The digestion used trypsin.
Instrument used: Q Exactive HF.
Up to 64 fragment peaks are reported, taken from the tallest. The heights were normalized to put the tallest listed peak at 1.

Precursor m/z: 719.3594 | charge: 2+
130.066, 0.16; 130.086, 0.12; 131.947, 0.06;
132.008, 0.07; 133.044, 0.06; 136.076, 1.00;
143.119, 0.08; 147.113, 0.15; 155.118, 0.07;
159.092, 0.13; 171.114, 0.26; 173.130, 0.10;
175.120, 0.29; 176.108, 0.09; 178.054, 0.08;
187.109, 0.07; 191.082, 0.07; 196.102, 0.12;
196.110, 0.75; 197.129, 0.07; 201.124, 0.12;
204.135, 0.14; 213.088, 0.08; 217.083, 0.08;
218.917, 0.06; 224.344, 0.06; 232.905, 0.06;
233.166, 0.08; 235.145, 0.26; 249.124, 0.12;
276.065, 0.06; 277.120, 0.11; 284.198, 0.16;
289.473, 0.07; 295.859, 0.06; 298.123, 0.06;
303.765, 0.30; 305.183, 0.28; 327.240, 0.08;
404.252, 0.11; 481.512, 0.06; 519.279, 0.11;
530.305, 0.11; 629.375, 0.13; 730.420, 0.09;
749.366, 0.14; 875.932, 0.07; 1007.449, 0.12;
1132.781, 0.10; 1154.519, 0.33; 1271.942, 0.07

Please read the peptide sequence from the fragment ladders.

In neutral form, the 2+ precursor at m/z 719.3594 has a mass of 1436.704 Da.

y series | from C-terminus | start H2O + H+ (19.018):
y1 147.113: +128.095 = K
y2 204.135: +57.022 = G
y3 305.183: +101.048 = T
y4 404.252: +99.069 = V
y5 519.279: +115.027 = D
y7 749.366: +230.087 = tentatively E + T, order unknown
y9 1007.449: +258.083 = possibly E + E
y10 1154.519: +147.070 = F
Last y ion to whole peptide (MH+): 283.19 = an unassigned stretch

b ladder as read from the N-terminus, with a proton (1.007) as the base:
b2 171.114: +170.107 = tentatively A + V, or G + L/I, order unknown
b3 284.198: +113.084 = L/I

Reading, N- to C-terminus: {170.107}LF{258.083}{230.087}DVTGK (unresolved stretches are given as masses). Any L could be I.

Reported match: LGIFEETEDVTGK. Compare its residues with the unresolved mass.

Gap 170.107 -> LG (170.106)
Gap 258.083 -> EE (258.085)
Gap 230.087 -> TE (230.090)
Peptide mass: 1436.703 Da (calculated).

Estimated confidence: 0.99
Peak identities: {"y1-NH3": 130.086, "a2": 143.119, "y1": 147.113, "b2": 171.114, "y2-NH3": 187.109, "y2": 204.135, "b3": 284.198, "y3": 305.183, "y4": 404.252, "y5": 519.279, "y7": 749.366, "y9": 1007.449, "y10": 1154.519}